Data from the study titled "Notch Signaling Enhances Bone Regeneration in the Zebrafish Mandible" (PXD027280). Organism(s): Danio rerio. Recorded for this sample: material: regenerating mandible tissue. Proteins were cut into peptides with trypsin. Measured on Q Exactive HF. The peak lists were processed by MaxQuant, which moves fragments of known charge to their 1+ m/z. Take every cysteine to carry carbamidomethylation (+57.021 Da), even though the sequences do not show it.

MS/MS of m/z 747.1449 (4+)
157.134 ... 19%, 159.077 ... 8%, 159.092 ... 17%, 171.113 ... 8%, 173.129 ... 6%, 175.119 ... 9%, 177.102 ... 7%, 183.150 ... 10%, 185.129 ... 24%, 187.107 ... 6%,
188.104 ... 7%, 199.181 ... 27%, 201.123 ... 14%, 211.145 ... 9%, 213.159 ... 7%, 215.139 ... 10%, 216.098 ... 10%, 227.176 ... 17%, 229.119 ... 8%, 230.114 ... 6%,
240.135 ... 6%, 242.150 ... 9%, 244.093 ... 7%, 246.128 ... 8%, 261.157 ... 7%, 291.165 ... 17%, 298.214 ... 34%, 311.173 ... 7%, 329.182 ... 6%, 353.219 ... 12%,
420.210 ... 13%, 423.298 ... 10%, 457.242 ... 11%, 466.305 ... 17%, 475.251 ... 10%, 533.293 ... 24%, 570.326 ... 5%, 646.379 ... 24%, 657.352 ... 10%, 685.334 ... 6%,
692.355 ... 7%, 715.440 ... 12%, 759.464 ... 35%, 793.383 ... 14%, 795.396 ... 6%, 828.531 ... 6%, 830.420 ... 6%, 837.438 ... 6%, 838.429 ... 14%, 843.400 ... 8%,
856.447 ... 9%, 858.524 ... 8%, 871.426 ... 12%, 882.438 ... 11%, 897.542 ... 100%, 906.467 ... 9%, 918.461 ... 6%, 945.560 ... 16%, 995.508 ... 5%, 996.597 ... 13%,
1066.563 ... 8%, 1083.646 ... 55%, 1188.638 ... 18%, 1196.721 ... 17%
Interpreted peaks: y2-NH3 (187.107), a2 (188.104), b2 (216.098), y3 (291.165), b3-H2O (311.173), b3 (329.182), y4 (420.210), b4 (457.242), y5 (533.293), b5 (570.326), y6 (646.379), b6 (657.352), y7 (759.464), b8-H2O (838.429), b8 (856.447), y8 (858.524), y9 (945.560), y11 (1188.638)
Best candidate: NTLQLSAQPGSLCGLSAVDQSVLILESGK (very strong)
Mods: only the fixed ones
Formula: C127H217N35O45S
Theoretical neutral mass: 2984.5489 Da
Intensity explained: 28%
Bond coverage: 14 of 28
Precursor neutral mass: 2984.550 Da